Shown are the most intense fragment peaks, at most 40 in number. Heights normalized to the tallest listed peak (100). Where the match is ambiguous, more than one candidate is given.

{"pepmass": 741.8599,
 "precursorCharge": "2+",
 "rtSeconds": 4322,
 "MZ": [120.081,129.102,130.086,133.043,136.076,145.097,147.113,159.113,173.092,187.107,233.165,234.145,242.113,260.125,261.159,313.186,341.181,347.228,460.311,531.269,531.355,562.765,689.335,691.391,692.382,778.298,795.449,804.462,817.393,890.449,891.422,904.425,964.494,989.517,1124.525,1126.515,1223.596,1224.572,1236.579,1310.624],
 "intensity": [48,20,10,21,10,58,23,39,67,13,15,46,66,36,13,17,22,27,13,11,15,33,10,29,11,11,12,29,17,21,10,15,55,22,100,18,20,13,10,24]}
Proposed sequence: TASVC(cam)C(cam)LC(cam)ALLSK (confidence 99%)
Chemical formula: C60H107N17O20S3 | Precursor mass error: +0.8 ppm | Explained intensity: 70% | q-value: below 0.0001 | Protein: HEAT repeat-containing protein 2 (100124160, A0A7M7LV92) | Protein positions: 651-663 | Neutral mass: 1481.705 Da
Fragment assignments:
ion	m/z
y1	147.113
y2	234.145
y3	347.228
y4	460.311
y5	531.355
y7	804.462
y8	964.494
y9	1124.525
y9++	562.765
y10	1223.596
y11	1310.624
b2	173.092
b3	260.125
y1-H2O	129.102
y1-NH3	130.086
b3-H2O	242.113
b4-H2O	341.181
a2	145.097
internal SV-CO	159.113
internal SV	187.107
Imm-C(cam)	133.043
Likely also present: LFRPDNFVFGQSGAGNNWAK [z=3] - b2 261.159, y6 689.335, y8 817.393, b7 890.449, y9 904.425, b8 989.517, y12 1236.579

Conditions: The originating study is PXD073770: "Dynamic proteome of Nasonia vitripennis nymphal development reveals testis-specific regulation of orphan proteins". Organism(s): Nasonia vitripennis. The proteins underwent trypsin digestion. Instrument = Q Exactive HF.